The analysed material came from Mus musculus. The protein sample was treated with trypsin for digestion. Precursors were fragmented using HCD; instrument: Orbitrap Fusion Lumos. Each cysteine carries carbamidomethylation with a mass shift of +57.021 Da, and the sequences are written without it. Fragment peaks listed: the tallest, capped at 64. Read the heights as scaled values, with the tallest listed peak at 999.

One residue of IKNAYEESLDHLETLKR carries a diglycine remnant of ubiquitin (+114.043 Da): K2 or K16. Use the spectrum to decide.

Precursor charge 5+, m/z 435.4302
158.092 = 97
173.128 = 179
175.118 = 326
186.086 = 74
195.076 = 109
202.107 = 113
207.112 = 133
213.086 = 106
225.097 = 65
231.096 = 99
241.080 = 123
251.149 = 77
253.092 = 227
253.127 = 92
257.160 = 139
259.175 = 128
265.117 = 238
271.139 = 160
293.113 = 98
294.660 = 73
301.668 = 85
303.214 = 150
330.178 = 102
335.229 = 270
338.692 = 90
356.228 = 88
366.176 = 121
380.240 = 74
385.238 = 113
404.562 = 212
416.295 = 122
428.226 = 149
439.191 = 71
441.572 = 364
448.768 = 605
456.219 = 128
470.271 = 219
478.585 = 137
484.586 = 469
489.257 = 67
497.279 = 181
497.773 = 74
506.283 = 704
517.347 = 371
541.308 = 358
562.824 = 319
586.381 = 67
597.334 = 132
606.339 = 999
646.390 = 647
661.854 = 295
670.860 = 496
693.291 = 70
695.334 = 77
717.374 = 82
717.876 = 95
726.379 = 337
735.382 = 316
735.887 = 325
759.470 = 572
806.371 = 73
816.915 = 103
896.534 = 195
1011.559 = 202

Site: K2. Peptide: IK[GG]NAYEESLDHLETLKR. The assignment to K2 agrees with y8^2 at 506.283, y10^2 at 606.339 and y5 at 646.390, while the assignment to K16 does not.

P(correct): 0.99
Assigned peaks:
158.092  y1-NH3
175.118  y1
186.086  int(NA)
213.086  int(ET-H2O)
225.097  int(DH-CO)
231.096  int(ET)
251.149  int(HL)
253.092  int(DH)
259.175  y4^2
265.117  int(YE-CO)
293.113  int(YE)
303.214  y2
356.228  b2
366.176  int(LDH)
380.240  y6^2
404.562  y10^3
416.295  y3
428.226  int(K[GG]NA)
448.768  y7^2
470.271  b3
497.279  y8-H2O^2
497.773  y8-NH3^2
506.283  y8^2
517.347  y4
541.308  b4
562.824  y9^2
597.334  y10-H2O^2
606.339  y10^2
646.390  y5
661.854  y11-H2O^2
670.860  y11^2
726.379  y12-H2O^2
735.382  y12^2
735.887  y12^2 M+1
759.470  y6
816.915  y13^2
896.534  y7
1011.559  y8